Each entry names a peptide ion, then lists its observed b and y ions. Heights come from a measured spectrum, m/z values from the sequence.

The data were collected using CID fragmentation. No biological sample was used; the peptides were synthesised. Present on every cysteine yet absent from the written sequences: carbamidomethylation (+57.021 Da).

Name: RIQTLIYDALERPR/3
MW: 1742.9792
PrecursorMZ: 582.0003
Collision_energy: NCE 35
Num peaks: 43
175.12 3 y1
199.63 1 b3 2+
214.64 13 y3 2+
250.15 1 b4 2+
270.19 1 b2
272.17 9 y2
279.16 5 y4 2+
306.70 1 b5 2+
335.70 3 y5 2+
363.24 1 b6 2+
371.22 100 y6 2+
398.25 2 b3
428.27 5 y3
428.74 5 y7 2+
444.77 1 b7 2+
499.30 6 b4
502.28 2 b8 2+
510.27 5 y8 2+
537.80 2 b9 2+
557.32 8 y4
566.81 2 y9 2+
594.34 1 b10 2+
612.38 15 b5
623.35 2 y10 2+
658.86 1 b11 2+
670.40 4 y5
673.88 2 y11 2+
725.47 25 b6
736.91 13 b12 2+
737.90 8 y12 2+
741.44 5 y6
785.44 7 b13 2+
794.45 22 y13 2+
856.46 3 y7
888.53 4 b7
1003.56 43 b8
1019.53 1 y8
1074.59 6 b9
1132.61 1 y9
1187.68 1 b10
1245.69 1 y10
1316.72 7 b11
1474.80 1 y12

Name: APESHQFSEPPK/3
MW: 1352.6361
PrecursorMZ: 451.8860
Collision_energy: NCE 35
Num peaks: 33
147.11 1 y1
169.10 9 b2
171.11 1 y3 2+
235.63 1 y4 2+
244.17 2 y2
261.62 1 b5 2+
279.15 1 y5 2+
298.14 3 b3
325.65 9 b6 2+
341.22 43 y3
352.68 3 y6 2+
385.17 9 b4
399.18 8 b7 2+
416.71 13 y7 2+
442.70 34 b8 2+
470.26 3 y4
485.24 6 y8 2+
507.22 13 b9 2+
522.23 9 b5
528.76 23 y9 2+
555.75 4 b10 2+
557.29 16 y5
593.28 100 y10 2+
641.81 73 y11 2+
650.29 2 b6
704.36 11 y6
797.36 1 b7
832.42 2 y7
884.39 1 b8
969.48 1 y8
1013.43 1 b9
1056.51 1 y9
1110.49 1 b10

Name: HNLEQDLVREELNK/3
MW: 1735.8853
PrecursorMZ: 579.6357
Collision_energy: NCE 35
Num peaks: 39
183.10 1 b3 2+
247.62 1 b4 2+
252.11 12 b2
252.14 12 y4 2+
261.16 4 y2
311.65 1 b5 2+
365.19 3 b3
369.16 1 b6 2+
374.24 6 y3
425.71 1 b7 2+
444.25 1 y7 2+
475.24 1 b8 2+
494.24 8 b4
500.79 43 y8 2+
503.28 3 y4
553.29 4 b9 2+
558.31 4 y9 2+
617.81 4 b10 2+
622.29 11 b5
622.34 11 y10 2+
632.33 2 y5
682.33 37 b11 2+
686.86 9 y11 2+
737.32 21 b6
738.88 21 b12 2+
743.40 66 y12 2+
788.43 6 y6
795.90 45 b13 2+
800.42 100 y13 2+
850.41 3 b7
887.49 2 y7
949.47 2 b8
1000.58 2 y8
1105.57 1 b9
1115.61 1 y9
1234.62 1 b10
1243.66 1 y10
1363.66 1 b11
1372.71 1 y11

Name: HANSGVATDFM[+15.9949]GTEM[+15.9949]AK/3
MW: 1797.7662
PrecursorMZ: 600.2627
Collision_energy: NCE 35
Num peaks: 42
183.10 1 y3 2+
209.10 1 b2
218.15 2 y2
234.10 1 b5 2+
319.16 8 b7 2+
323.15 3 b3
326.65 1 y6 2+
365.19 8 y3
369.68 9 b8 2+
400.17 9 y7 2+
410.18 4 b4
427.19 7 b9 2+
467.20 6 b5
473.70 20 y8 2+
494.23 12 y4
500.73 13 b10 2+
531.22 10 y9 2+
566.27 33 b6
574.25 42 b11 2+
581.74 43 y10 2+
595.28 2 y5
617.26 7 y11 2+
637.31 19 b7
652.30 40 y6
653.28 17 b13 2+
695.30 1 y13 2+
717.80 6 b14 2+
738.35 7 b8
791.32 100 b15 2+
799.33 20 y7
826.84 27 b16 2+
831.36 1 y16 2+
853.38 20 b9
946.40 11 y8
1000.45 4 b10
1061.43 6 y9
1147.48 1 b11
1162.48 2 y10
1204.51 1 b12
1233.51 1 y11
1332.58 1 y12
1434.60 1 b14